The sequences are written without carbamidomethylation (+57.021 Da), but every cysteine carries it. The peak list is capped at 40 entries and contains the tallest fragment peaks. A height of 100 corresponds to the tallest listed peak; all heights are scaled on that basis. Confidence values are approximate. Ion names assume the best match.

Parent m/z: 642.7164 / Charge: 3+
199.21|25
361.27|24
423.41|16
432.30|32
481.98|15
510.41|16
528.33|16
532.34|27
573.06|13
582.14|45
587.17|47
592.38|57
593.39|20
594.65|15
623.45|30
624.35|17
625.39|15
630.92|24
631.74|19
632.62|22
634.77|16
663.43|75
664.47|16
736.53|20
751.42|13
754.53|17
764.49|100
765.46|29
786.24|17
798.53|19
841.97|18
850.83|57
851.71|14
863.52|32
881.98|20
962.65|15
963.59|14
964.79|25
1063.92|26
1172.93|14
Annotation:
  199.21 a2
  361.27 y3
  432.30 y4
  481.98 y9²⁺
  532.34 b10²⁺
  573.06 b11-H2O²⁺
  582.14 b11²⁺
  587.17 y11²⁺
  592.38 y5
  593.39 y5 isotope
  623.45 b6-H2O or b12-H2O²⁺
  632.62 b12²⁺
  663.43 y6
  664.47 y6 isotope
  736.53 b7-H2O
  754.53 b7
  764.49 y7
  765.46 y7 isotope
  850.83 y16²⁺
  863.52 y8
  962.65 y9
  964.79 b9
First choice: LITVDVLPIVVTACATLK
Certainty: 0.99
Mods: only the fixed ones
Elemental formula: C88H156N20O25S
Matched intensity: 71%
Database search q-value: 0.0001
Taxon: Trypanosoma brucei
Residues whose order the peaks leave open: T3-L7, P8-I9, T16-K18

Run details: Material from Trypanosoma brucei brucei TREU927 was analysed. Experimental condition: strain: TREU927; material: affinity-purified mitoribosomal small subunit assembly intermediate. The sample was digested using trypsin. Instrument | LTQ Orbitrap Elite. The fragment scans are low resolution (about ±0.5 m/z).